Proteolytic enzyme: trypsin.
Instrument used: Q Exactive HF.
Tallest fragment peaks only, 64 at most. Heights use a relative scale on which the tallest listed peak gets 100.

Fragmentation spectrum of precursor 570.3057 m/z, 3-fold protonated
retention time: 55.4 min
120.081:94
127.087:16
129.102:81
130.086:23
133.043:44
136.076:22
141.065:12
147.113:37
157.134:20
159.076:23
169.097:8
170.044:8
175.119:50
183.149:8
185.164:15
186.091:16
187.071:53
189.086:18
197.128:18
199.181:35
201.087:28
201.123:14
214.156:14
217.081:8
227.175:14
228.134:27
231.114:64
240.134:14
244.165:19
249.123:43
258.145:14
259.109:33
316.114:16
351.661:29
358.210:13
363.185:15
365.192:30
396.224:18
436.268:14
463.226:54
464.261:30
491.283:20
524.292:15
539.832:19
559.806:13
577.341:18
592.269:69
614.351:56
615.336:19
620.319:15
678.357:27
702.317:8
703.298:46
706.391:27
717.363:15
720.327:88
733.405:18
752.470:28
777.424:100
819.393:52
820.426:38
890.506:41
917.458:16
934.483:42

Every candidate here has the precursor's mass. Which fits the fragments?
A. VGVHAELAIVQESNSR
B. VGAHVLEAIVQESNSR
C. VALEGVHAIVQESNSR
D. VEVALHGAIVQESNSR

VGAHVLEAIVQESNSR, listed as B.

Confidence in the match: 99%
Fragment annotation: 777.424: b8 | 720.327: y6 | 129.102: a2 | 592.269: y5 | 463.226: y4 | 819.393: y7 | 175.119: y1 | 703.298: y6-NH3 | 890.506: b9 | 464.261: b5 | 365.192: b4 | 351.661: y6-H2O++ | 201.087: internal EA | 228.134: b3 | 706.391: b7 | 577.341: b6 | 189.086: internal ES-CO | 436.268: a5 | 702.317: y6-H2O | 217.081: internal ES
Probably mixed in: EFGEEALNSLEKSEK [z=3] - 147.113: y1 | 363.185: y3 | 491.283: y4 | 733.405: y6 | 934.483: y8